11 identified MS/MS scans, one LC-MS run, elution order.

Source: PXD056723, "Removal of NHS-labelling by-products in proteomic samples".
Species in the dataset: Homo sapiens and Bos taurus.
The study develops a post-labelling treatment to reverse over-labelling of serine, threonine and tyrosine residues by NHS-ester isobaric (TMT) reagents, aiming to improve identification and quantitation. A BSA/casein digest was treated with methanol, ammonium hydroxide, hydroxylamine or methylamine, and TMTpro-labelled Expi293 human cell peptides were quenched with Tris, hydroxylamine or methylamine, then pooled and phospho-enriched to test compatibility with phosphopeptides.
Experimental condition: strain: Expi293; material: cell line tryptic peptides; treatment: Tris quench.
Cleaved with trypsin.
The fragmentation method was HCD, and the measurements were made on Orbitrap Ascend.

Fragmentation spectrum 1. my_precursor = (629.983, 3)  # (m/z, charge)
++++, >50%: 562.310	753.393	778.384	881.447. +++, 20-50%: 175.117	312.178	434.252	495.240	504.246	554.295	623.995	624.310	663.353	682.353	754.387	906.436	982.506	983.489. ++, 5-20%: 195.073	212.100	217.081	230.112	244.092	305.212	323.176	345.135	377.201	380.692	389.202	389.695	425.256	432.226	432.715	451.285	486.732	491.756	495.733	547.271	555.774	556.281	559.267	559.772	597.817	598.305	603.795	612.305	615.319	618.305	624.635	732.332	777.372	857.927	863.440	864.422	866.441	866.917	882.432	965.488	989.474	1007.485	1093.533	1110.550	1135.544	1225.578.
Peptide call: [TMTpro]-EQTDQTQAQELHR, 0.99
Monoisotopic mass: 1886.9407 Da; Bond coverage: 12 of 12; Source protein: 12S rRNA N(4)-cytidine methyltransferase METTL15 (METTL15, A6NJ78); Species: Homo sapiens
Interpreted peaks: {"753.39": "y6", "778.38": "b4", "881.45": "y7", "562.31": "b2", "175.12": "y1", "682.35": "y5", "624.31": "precursor-NH3^3+", "982.51": "y8", "906.44": "b5", "663.35": "b3", "434.25": "b1", "554.30": "y4", "312.18": "y2", "425.26": "y3", "547.27": "y9-NH3^2+", "864.42": "y7-NH3", "1007.49": "b6", "432.72": "y7-NH3^2+", "491.76": "y8^2+", "230.11": "internal-QT", "244.09": "internal-DQ", "1110.55": "y9", "217.08": "internal-TD", "377.20": "y6^2+", "989.47": "b6-H2O", "1093.53": "y9-NH3", "863.44": "y7-H2O", "1135.54": "b7", "556.28": "y9^2+ isotope", "305.21": "whole tag", "432.23": "y7-H2O^2+", "212.10": "internal-QT-H2O", "555.77": "y9^2+", "345.14": "internal-QTD", "1225.58": "y10"}

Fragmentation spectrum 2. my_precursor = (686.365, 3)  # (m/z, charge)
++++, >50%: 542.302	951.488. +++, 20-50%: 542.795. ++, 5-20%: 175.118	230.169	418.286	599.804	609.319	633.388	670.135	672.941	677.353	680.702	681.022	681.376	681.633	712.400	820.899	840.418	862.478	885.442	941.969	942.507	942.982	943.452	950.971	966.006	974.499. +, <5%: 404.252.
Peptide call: [TMTpro]-ISQPEDSRQPNNVIR, 0.90
Monoisotopic mass: 2056.0986 Da; Bond coverage: 8 of 14
Interpreted peaks: {"542.30": "y9^2+", "175.12": "y1", "974.50": "b6", "680.70": "precursor-NH3^3+", "885.44": "b13^2+", "712.40": "y6", "599.80": "y10^2+", "609.32": "b8^2+", "633.39": "b3", "418.29": "b1"}

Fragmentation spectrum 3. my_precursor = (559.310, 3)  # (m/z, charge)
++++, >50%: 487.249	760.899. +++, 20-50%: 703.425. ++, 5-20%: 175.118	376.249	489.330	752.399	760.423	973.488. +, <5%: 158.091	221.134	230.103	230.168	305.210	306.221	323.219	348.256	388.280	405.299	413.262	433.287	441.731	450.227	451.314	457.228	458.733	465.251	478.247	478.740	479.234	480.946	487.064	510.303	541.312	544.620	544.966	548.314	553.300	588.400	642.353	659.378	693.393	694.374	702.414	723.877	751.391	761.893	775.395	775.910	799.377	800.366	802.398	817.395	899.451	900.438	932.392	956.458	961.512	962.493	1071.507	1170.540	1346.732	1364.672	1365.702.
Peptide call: [TMTpro]-ALVDGPC[Carbamidomethyl]TQVRR, 0.90
Monoisotopic mass: 1674.9160 Da; Bond coverage: 5 of 11
Interpreted peaks: {"487.25": "y8^2+", "703.43": "b4", "175.12": "y1", "489.33": "b2", "376.25": "b1", "973.49": "y8", "553.30": "precursor-H2O^3+", "588.40": "b3", "956.46": "y8-NH3", "478.74": "y8-NH3^2+", "450.23": "y7-NH3^2+", "802.40": "y6-NH3", "305.21": "whole tag", "541.31": "y4-NH3", "899.45": "y7-NH3", "158.09": "y1-NH3", "413.26": "y3-NH3", "478.25": "y8-H2O^2+", "348.26": "a1"}

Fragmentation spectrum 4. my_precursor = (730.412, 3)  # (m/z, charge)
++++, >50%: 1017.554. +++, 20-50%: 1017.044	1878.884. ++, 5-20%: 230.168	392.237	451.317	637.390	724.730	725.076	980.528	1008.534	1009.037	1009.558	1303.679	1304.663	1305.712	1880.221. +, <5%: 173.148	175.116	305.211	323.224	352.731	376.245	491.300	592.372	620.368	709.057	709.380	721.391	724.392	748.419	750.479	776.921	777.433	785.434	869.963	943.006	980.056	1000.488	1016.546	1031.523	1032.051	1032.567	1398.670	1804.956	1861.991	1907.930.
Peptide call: [TMTpro]-SVEQEENK[TMTpro]WK[TMTpro], 0.90
Monoisotopic mass: 2188.2310 Da; Bond coverage: 6 of 9
Interpreted peaks: {"451.32": "y1", "724.73": "precursor-NH3^3+", "637.39": "y2", "392.24": "b1", "776.92": "b8^2+", "305.21": "whole tag", "869.96": "b9^2+", "748.42": "b4", "592.37": "y4^2+", "620.37": "b3", "785.43": "y7^2+"}

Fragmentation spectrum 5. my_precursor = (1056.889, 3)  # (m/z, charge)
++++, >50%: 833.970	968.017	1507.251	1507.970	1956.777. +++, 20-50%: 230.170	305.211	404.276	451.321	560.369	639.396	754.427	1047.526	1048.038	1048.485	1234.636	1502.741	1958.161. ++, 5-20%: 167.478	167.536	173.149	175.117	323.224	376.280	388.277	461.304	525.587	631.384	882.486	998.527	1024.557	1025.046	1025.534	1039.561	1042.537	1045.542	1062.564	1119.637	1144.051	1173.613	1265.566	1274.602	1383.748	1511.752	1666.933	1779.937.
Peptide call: [TMTpro]-VGVGTC[Carbamidomethyl]GIADK[TMTpro]PMTQYQDTSK[TMTpro], 0.99
Monoisotopic mass: 3167.6777 Da; Bond coverage: 12 of 20
Interpreted peaks: {"833.97": "b11^2+", "968.02": "y11^2+", "1502.74": "y10", "1234.64": "b10", "404.28": "b1", "639.40": "y3", "305.21": "whole tag", "560.37": "b3", "754.43": "y4", "451.32": "y1", "376.28": "a1", "882.49": "y5", "1045.54": "y6", "1025.53": "y12^2+", "1062.56": "b15^2+", "461.30": "b2", "1666.93": "b11", "998.53": "b14^2+", "1119.64": "b9", "1173.61": "y7"}

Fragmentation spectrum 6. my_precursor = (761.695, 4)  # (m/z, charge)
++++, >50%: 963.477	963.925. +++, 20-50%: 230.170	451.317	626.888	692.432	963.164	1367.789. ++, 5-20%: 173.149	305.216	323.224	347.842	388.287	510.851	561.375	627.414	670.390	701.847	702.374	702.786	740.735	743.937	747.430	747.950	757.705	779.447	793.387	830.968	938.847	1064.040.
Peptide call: [TMTpro]-GLK[TMTpro]LTFDSSFSPNTGK[TMTpro]K[TMTpro], 0.90
Monoisotopic mass: 3042.7860 Da; Bond coverage: 6 of 16
Interpreted peaks: {"692.43": "b7^2+", "626.89": "y6^2+", "451.32": "y1", "830.97": "y10^2+", "743.94": "y8^2+", "561.38": "b5^2+", "779.45": "b9^2+", "510.85": "b4^2+"}

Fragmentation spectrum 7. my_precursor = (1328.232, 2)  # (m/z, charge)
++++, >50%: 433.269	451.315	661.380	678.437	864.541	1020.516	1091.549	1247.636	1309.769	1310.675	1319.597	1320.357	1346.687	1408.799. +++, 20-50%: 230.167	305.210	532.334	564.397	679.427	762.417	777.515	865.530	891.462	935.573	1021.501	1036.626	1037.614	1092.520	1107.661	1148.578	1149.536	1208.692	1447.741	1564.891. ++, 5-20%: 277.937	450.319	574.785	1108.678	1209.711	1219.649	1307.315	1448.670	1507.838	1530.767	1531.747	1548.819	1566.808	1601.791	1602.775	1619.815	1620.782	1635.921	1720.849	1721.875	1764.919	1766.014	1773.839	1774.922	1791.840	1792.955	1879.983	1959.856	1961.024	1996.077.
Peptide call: [TMTpro]-QVETEEAGVVTTATASVNLK[TMTpro], 0.99
Monoisotopic mass: 2654.4624 Da; Bond coverage: 19 of 19; Source protein: PC4 and SFRS1-interacting protein (PSIP1, O75475); Species: Homo sapiens
Interpreted peaks: {"451.32": "y1", "1247.64": "b9", "678.44": "y3", "1346.69": "b10", "433.27": "b1", "1020.52": "b6", "1309.77": "y10", "864.54": "y5", "1091.55": "b7", "1408.80": "y11", "661.38": "b3", "1148.58": "b8", "1036.63": "y7", "891.46": "b5", "564.40": "y2", "532.33": "b2", "1107.66": "y8", "777.52": "y4", "1564.89": "y13", "1208.69": "y9", "935.57": "y6", "762.42": "b4", "1447.74": "b11", "305.21": "whole tag", "1635.92": "y14", "1774.92": "b15-NH3", "1961.02": "b17-NH3", "1720.85": "b14", "1601.79": "b13-H2O", "1548.82": "b12", "1602.78": "b13-NH3", "1619.82": "b13", "1530.77": "b12-H2O", "1531.75": "b12-NH3"}

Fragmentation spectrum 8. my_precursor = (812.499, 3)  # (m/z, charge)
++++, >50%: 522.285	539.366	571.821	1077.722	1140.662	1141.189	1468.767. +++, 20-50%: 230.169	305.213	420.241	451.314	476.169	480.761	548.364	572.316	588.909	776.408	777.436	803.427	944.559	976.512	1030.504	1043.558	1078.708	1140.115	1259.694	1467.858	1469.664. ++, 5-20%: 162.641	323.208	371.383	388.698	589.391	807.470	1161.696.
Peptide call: [TMTpro]-DVQEIATVVVPK[TMTpro]PK[TMTpro], 0.90
Monoisotopic mass: 2434.4981 Da; Bond coverage: 6 of 13; Source protein: Protein LLP homolog (LLPH, Q9BRT6); Species: Homo sapiens
Interpreted peaks: {"1077.72": "y4", "539.37": "y4^2+", "548.36": "y2", "776.41": "b4", "451.31": "y1", "1259.69": "b9", "588.91": "y5^2+", "305.21": "whole tag", "1043.56": "b7-H2O", "420.24": "b1", "944.56": "b12^2+"}

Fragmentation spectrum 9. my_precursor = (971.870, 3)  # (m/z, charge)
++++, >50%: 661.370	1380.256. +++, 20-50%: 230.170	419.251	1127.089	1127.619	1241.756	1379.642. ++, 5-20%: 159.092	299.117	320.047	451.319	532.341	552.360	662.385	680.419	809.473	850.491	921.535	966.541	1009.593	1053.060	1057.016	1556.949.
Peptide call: [TMTpro]-NLEPEWAAAASEVK[TMTpro]EQTK[TMTpro], 0.90
Monoisotopic mass: 2912.6065 Da; Bond coverage: 8 of 17; Source protein: Protein disulfide-isomerase A6 (PDIA6, Q15084); Species: Homo sapiens
Interpreted peaks: {"661.37": "b3", "1127.09": "y15^2+", "419.25": "b1", "1241.76": "y5", "451.32": "y1", "680.42": "y3", "809.47": "y4", "532.34": "b2", "159.09": "imm. W", "1053.06": "b14^2+", "552.36": "y2"}

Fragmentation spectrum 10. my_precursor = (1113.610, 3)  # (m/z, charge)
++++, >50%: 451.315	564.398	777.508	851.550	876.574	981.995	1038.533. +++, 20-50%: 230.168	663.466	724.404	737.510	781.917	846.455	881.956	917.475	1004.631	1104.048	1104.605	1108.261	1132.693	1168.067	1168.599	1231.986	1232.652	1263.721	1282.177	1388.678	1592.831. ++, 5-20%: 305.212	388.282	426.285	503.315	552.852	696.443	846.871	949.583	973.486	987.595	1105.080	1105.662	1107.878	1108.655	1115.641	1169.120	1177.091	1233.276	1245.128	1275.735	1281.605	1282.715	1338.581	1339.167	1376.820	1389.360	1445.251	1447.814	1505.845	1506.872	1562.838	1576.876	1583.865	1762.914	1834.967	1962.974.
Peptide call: [TMTpro]-K[TMTpro]NPGVGNGDDEAAELMQQVNVLK[TMTpro], 0.90
Monoisotopic mass: 3337.8122 Da; Bond coverage: 17 of 22
Interpreted peaks: {"451.32": "y1", "564.40": "y2", "777.51": "y4", "982.00": "b14^2+", "1038.53": "b15^2+", "876.57": "y5", "851.55": "b2", "1004.63": "y6", "917.48": "b13^2+", "1104.05": "b16^2+", "1263.72": "y8", "881.96": "b12^2+", "781.92": "b10^2+", "1168.07": "b17^2+", "1132.69": "y7", "663.47": "y3", "737.51": "b1", "724.40": "b9^2+", "552.85": "b5^2+", "1376.82": "y9", "426.29": "b2^2+", "1505.85": "y10", "305.21": "whole tag", "1576.88": "y11", "503.32": "b4^2+", "1562.84": "b10", "1962.97": "b14", "1447.81": "b9", "973.49": "b14-NH3^2+", "1762.91": "b12"}

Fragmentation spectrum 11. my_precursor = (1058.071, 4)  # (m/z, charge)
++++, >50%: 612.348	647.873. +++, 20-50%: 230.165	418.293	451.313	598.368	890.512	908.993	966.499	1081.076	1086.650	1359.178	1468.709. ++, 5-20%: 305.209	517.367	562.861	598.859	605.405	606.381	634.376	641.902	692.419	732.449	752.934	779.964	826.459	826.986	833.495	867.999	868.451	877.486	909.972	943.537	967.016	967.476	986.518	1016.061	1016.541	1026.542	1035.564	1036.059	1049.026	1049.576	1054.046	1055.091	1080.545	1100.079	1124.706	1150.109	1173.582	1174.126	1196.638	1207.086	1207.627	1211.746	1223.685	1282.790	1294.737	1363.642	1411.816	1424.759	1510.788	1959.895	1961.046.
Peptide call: [TMTpro]-LVSQTGPVHAPIFTMSVEVDGNSFEASGPSK[TMTpro]K[TMTpro], 0.99
Monoisotopic mass: 4228.2660 Da; Bond coverage: 20 of 31; Source protein: Interleukin enhancer-binding factor 3 (ILF3, Q12906); Species: Homo sapiens
Interpreted peaks: {"612.35": "b9^2+", "647.87": "b10^2+", "1086.65": "b8", "451.31": "y1", "908.99": "y12^2+", "890.51": "b6", "418.29": "b1", "966.50": "y13^2+", "1211.75": "y6", "517.37": "b2", "752.93": "b12^2+", "1124.71": "y5", "606.38": "y6^2+", "641.90": "y7^2+", "1223.69": "b9", "1294.74": "b10", "1080.55": "y15^2+", "1100.08": "b18^2+", "305.21": "whole tag", "1036.06": "b17^2+ isotope", "868.00": "b14-H2O^2+", "1016.06": "y14^2+", "826.46": "b13^2+", "1026.54": "b17-H2O^2+", "833.50": "b5", "562.86": "y5^2+", "1282.79": "y7", "732.45": "b4", "1411.82": "y8", "1035.56": "b17^2+", "779.96": "y9^2+"}